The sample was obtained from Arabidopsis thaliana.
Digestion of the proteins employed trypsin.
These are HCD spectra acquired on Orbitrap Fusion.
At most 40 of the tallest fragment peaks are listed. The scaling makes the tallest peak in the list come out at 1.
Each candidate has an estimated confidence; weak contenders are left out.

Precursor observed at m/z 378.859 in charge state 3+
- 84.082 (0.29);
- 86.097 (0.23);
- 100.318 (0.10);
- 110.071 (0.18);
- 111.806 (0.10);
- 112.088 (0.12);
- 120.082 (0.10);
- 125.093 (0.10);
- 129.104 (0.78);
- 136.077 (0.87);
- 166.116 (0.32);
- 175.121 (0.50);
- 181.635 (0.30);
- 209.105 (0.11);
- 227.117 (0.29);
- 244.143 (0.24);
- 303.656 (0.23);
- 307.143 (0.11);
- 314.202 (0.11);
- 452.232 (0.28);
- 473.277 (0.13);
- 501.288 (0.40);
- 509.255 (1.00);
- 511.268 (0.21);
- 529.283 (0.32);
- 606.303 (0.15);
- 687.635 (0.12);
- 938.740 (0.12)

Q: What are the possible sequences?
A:
1) SRPTSPGGGYR (99%)

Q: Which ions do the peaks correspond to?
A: R-NH3 immonium (112.09), Y immonium (136.08), y1+ (175.12), b2-NH3+ (227.12), b2+ (244.14), y6++ (303.66), y4+ (452.23), a5+ (501.29), y5+ (509.26), b5-H2O+ (511.27), b5+ (529.28), y6+ (606.30)